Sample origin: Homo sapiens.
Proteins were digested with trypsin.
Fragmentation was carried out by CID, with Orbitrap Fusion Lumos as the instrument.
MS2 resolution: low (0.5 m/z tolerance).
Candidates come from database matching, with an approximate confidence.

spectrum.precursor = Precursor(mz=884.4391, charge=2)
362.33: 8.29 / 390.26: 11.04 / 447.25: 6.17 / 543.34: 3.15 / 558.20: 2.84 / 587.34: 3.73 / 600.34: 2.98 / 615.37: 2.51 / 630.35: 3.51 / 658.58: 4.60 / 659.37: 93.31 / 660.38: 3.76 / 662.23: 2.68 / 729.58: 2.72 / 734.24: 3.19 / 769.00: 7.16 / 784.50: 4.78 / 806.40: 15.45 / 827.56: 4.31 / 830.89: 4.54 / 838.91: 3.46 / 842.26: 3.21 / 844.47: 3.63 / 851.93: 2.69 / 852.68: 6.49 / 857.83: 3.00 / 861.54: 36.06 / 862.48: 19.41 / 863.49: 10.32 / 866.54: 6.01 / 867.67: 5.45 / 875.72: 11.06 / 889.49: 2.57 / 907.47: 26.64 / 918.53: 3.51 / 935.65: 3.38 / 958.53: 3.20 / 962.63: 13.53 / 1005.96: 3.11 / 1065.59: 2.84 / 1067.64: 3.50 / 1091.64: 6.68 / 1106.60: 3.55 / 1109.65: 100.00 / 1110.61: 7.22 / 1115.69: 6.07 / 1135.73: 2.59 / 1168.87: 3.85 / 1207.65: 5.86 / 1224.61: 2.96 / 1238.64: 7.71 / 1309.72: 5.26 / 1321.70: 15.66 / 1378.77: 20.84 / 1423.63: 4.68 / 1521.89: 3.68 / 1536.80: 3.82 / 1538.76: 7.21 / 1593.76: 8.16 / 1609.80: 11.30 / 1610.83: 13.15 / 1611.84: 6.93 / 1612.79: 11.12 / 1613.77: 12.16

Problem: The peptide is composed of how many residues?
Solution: Number of residues: 14.

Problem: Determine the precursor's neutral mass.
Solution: 1766.864 Da, obtained as 2 × (m/z − 1.00728).

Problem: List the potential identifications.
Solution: (tmt)-C(cam)GPDFTPSFANLGR (firm, 99%)

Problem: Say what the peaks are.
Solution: 362.33 = a1, 390.26 = b1, 447.25 = b2, 659.37 = b4, 806.40 = b5, 844.47 = y8-17, 861.54 = y8, 862.48 = y8 isotope, 875.72 = parent-18^2+, 889.49 = b6-18, 907.47 = b6, 962.63 = y9, 1109.65 = y10, 1110.61 = y10 isotope, 1207.65 = y11-17, 1224.61 = y11, 1238.64 = b9, 1309.72 = b10, 1321.70 = y12, 1378.77 = y13, 1423.63 = b11, 1536.80 = b12, 1593.76 = b13

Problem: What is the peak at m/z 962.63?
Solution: That's y9 at m/z 962.63, in other words the last 9 residues (TPSFANLGR), charge 1+.

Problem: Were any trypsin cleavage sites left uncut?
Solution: No.

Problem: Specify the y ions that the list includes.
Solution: y8, y9, y10, y11, y12 and y13.